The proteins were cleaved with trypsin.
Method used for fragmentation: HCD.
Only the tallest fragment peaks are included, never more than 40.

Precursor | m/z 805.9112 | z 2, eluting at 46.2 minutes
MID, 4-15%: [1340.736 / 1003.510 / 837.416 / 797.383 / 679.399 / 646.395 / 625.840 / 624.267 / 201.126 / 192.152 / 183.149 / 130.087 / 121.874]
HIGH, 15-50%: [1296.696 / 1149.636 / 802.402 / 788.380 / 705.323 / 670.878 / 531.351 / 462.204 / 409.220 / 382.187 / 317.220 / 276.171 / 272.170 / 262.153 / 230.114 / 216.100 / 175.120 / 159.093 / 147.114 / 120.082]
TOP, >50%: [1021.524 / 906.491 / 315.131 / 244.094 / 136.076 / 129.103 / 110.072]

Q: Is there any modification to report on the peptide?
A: No, nothing to report.

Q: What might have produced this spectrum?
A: {"NEAFKDPYDTLGLK": "confident, 99%"}

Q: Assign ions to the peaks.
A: 147.11 y(1), 317.22 y(3), 531.35 y(5), 906.49 y(8), 1021.52 y(9), 1296.70 y(11), 244.09 b(2), 315.13 b(3), 462.20 b(4), 705.32 b(6), 129.10 y(1)-H2O, 130.09 y(1)-NH3, 1003.51 y(9)-H2O, 216.10 a(2), 276.17 internal FK, 120.08 immonium F, 136.08 immonium Y

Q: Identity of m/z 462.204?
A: Ion: b(4). m/z: 462.204. Corresponds to the first 4 residues (NEAF), charge 1+.

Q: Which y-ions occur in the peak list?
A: y1, y3, y5, y8, y9 and y11.